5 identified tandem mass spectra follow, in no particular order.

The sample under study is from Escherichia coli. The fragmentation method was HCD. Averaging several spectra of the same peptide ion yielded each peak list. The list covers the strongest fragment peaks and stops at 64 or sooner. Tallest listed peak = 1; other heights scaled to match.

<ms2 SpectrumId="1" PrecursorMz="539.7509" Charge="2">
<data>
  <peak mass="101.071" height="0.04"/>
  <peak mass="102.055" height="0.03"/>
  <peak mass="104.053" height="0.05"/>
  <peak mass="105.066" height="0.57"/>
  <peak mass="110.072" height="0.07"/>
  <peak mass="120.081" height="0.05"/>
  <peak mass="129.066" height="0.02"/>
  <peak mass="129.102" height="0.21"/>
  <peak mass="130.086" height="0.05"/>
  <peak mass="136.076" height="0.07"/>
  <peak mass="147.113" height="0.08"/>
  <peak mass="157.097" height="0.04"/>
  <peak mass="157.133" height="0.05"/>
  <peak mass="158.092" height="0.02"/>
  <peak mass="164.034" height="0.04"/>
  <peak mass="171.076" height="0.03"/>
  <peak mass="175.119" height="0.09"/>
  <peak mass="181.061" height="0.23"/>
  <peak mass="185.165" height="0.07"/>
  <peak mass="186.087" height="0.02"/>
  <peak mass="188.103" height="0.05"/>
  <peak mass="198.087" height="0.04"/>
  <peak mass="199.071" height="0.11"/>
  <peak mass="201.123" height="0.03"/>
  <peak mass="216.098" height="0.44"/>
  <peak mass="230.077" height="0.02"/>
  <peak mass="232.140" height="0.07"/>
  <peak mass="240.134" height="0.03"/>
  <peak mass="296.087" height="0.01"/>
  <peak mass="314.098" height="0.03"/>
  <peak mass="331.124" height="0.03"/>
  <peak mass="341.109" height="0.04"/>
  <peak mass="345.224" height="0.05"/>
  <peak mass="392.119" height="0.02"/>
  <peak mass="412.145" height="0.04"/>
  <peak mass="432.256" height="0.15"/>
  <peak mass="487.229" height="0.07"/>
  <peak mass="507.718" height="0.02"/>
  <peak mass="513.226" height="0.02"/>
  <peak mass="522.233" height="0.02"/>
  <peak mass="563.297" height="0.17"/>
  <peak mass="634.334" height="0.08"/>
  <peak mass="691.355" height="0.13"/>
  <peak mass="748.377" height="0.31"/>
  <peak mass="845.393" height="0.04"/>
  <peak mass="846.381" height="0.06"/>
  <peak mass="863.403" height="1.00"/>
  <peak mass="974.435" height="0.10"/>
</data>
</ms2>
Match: SQN[+0.9840]GGAMSLGR
Probability correct: 99%
Fragment ions:
mz,ion
175.119,y1
232.140,y2
345.224,y3
432.256,y4
563.297,y5
634.334,y6
691.355,y7
748.377,y8
863.403,y9
216.098,b2
331.124,b3
158.092,y1-NH3
845.393,y9-H2O
846.381,y9-NH3
974.435,y10-NH3
487.229,y10-H2O++
198.087,b2-H2O
199.071,b2-NH3
314.098,b3-NH3
188.103,a2
129.066,int. GA
186.087,int. GGA
201.123,int. SL
230.077,int. N[+0.9840]GG
101.071,immonium Q
104.053,immonium M

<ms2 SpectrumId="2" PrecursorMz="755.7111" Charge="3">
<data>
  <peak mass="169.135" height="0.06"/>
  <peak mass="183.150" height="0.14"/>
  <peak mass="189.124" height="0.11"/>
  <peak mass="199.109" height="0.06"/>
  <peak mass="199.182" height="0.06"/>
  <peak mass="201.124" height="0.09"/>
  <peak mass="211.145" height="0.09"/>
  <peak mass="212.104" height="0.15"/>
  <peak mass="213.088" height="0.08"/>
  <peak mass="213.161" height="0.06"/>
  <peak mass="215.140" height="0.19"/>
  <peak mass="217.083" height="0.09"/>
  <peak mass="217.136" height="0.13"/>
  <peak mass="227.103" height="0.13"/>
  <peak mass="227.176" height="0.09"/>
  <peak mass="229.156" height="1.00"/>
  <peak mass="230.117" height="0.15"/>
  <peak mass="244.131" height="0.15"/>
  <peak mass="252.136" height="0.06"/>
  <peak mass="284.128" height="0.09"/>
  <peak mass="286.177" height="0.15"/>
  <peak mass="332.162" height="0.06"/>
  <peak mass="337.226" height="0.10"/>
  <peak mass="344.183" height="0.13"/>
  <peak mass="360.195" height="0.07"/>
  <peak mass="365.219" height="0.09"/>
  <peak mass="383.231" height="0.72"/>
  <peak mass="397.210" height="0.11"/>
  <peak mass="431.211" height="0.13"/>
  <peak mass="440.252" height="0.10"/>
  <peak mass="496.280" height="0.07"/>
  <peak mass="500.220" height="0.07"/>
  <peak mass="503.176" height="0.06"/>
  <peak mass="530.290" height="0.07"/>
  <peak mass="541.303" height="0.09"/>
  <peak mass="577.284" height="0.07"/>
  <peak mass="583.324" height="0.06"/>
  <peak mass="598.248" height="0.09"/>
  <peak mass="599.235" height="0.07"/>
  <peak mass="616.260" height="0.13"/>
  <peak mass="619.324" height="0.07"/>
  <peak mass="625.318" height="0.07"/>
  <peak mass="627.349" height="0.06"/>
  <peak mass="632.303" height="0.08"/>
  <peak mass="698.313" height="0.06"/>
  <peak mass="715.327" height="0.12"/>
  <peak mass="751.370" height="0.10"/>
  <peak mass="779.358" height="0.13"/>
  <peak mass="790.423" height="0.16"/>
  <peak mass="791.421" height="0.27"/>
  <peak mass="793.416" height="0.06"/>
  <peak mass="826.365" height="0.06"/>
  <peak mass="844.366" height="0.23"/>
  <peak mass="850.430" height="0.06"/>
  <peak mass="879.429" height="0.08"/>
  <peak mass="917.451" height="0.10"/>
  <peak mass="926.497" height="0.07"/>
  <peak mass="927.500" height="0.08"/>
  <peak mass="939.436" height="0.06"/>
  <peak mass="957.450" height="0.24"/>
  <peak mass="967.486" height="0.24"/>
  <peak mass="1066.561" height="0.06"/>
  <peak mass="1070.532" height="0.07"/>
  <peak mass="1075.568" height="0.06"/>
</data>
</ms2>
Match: SGDDQLVEIIEVPNHPWFVA
Probability correct: 99%
Fragment ions:
mz,ion
189.124,y2
619.324,y5
967.486,y8
1066.561,y9
503.176,b5
616.260,b6
715.327,b7
844.366,b8
957.450,b9
1070.532,b10
598.248,b6-H2O
599.235,b6-NH3
698.313,b7-NH3
826.365,b8-H2O
939.436,b9-H2O
431.211,int. PWF
632.303,int. PNHPW
779.358,int. PNHPWF

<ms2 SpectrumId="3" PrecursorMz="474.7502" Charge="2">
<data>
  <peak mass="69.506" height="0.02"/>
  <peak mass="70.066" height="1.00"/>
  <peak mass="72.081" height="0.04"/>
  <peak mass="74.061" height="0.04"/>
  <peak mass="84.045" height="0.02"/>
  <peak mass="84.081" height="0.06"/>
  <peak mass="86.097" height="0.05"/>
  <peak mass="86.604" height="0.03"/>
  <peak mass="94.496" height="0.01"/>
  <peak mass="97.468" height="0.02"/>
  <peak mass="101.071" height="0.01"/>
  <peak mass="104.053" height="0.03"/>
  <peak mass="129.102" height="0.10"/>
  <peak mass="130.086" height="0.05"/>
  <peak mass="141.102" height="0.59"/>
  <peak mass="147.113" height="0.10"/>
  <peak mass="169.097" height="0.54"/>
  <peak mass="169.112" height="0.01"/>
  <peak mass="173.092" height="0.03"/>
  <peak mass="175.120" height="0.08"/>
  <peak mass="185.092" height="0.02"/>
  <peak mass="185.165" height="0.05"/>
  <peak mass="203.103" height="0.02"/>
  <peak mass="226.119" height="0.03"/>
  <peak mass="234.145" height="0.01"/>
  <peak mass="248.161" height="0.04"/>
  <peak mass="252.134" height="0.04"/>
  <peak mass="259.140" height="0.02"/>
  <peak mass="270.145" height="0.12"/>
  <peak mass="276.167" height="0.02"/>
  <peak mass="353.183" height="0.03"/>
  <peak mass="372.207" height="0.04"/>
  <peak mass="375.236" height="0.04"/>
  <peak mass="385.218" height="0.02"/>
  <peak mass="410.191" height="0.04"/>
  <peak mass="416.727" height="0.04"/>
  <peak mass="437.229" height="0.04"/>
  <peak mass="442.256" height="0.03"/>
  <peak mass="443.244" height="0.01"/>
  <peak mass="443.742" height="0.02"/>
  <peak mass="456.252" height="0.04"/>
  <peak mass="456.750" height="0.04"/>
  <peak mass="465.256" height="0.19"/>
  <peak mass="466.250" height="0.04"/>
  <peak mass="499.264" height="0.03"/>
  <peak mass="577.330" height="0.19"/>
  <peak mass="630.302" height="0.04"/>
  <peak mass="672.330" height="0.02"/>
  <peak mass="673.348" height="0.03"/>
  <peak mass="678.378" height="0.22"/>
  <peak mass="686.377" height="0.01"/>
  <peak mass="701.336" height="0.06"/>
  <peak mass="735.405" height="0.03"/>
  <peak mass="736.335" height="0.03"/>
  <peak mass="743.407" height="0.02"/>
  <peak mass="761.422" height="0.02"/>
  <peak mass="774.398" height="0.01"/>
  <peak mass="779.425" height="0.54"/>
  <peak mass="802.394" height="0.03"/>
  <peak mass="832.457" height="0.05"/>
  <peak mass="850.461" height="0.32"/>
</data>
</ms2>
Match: RLDNMATK
Probability correct: 90%
Fragment ions:
mz,ion
147.113,y1
248.161,y2
385.218,b3
499.264,b4
630.302,b5
701.336,b6
802.394,b7
129.102,y1-H2O
130.086,y1-NH3
673.348,a6
774.398,a7
74.061,immonium T
84.081,immonium K-NH3
86.097,immonium L/I
104.053,immonium M

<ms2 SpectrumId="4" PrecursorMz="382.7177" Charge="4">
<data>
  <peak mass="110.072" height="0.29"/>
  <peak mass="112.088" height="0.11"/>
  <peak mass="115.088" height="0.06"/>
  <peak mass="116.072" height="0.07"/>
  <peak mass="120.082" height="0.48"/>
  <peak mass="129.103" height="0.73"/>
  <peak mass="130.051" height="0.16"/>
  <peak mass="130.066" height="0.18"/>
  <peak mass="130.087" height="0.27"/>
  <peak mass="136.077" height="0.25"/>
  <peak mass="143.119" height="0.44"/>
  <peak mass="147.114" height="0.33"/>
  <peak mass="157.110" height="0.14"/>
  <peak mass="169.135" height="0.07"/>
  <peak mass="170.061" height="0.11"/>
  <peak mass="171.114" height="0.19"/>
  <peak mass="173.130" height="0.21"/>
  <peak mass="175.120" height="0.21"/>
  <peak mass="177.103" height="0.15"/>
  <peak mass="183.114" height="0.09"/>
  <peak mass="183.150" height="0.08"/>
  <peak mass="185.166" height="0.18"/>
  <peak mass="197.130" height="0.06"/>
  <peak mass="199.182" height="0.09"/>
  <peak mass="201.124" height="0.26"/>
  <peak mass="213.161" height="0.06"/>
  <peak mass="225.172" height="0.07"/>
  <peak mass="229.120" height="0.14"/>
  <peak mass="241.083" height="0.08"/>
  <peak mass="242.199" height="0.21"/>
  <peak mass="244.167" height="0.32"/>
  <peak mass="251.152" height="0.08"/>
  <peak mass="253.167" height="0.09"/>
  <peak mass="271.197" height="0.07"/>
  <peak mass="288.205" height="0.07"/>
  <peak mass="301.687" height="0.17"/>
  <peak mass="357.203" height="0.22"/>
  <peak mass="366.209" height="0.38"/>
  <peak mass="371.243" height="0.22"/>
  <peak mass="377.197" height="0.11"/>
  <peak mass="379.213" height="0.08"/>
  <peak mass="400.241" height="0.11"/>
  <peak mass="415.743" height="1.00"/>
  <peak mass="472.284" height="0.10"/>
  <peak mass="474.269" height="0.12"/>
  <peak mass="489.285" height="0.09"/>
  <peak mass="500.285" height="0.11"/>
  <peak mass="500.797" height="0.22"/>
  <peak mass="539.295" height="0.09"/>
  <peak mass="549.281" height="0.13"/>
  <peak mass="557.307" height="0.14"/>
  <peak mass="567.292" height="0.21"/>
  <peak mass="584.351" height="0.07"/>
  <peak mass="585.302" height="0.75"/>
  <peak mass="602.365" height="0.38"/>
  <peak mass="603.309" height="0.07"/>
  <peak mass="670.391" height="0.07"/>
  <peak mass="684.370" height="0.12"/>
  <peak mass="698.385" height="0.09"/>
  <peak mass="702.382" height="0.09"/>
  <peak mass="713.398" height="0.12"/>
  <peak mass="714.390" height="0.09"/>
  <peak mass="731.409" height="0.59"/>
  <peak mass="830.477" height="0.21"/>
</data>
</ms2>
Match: RLEEGLVELRGEK
Probability correct: 99%
Fragment ions:
mz,ion
147.114,y1
489.285,y4
602.365,y5
301.687,y5++
731.409,y6
366.209,y6++
830.477,y7
415.743,y7++
472.284,y8++
500.797,y9++
585.302,b5
698.385,b6
129.103,y1-H2O
130.087,y1-NH3
584.351,y5-H2O
713.398,y6-H2O
714.390,y6-NH3
357.203,y6-H2O++
253.167,b2-NH3
567.292,b5-H2O
242.199,a2
371.243,a3
557.307,a5
670.391,a6
143.119,int. GL-CO
171.114,int. GL
185.166,int. LV-CO
201.124,int. VE-CO
213.161,int. LV
229.120,int. VE
112.088,immonium R-NH3

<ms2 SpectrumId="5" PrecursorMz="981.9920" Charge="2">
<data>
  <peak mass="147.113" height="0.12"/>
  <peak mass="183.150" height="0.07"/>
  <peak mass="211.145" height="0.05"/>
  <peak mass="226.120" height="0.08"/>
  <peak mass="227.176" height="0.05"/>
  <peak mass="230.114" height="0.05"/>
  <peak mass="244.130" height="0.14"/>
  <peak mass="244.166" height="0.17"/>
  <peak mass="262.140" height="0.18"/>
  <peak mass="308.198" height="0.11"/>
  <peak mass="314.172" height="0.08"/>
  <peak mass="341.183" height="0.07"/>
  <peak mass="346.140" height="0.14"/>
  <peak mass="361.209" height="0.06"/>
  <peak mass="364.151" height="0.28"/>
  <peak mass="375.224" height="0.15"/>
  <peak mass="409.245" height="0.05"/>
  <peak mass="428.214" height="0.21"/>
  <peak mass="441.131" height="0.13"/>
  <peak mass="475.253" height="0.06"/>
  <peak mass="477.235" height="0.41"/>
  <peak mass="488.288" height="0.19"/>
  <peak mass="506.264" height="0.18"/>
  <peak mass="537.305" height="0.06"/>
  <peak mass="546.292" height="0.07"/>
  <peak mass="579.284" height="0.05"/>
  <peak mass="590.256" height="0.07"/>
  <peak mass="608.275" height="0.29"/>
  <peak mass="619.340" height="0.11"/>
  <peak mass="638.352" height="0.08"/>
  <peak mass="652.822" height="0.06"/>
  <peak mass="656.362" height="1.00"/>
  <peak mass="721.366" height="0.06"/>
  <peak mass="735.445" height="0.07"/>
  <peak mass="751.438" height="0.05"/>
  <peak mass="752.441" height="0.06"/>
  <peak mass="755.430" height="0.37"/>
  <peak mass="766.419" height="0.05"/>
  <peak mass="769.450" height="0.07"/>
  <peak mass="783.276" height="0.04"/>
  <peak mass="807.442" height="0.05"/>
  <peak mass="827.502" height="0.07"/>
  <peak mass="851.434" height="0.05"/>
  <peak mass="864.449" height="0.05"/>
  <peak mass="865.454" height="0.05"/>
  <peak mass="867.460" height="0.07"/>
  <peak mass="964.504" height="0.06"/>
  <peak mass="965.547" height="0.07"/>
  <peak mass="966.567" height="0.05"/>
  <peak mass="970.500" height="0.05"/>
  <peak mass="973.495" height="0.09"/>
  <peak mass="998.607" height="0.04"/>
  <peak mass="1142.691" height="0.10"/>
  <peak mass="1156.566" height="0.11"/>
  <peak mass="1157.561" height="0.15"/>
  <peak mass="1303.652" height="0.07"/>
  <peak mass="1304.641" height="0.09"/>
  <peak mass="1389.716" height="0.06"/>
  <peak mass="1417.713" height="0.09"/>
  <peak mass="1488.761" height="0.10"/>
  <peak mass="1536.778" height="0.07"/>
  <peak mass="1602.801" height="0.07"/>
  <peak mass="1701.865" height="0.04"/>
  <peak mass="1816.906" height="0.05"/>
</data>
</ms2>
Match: SIREAGVQ[+0.9840]EADFLANVDK
Probability correct: 85%
Runners-up: SIREAGVQEADFLAN[+0.9840]VDK (prob. 5%)
Too few site-determining ions to place the modification firmly.
Fragment ions (top candidate):
mz,ion
147.113,y1
262.140,y2
361.209,y3
475.253,y4
546.292,y5
1157.561,b11
579.284,b11++
1304.641,b12
652.822,b12++
1417.713,b13
1488.761,b14
1602.801,b15
1701.865,b16
851.434,b16++
1816.906,b17
244.130,y2-H2O
1389.716,y13-NH3
477.235,b9-H2O++
973.495,parent-NH3++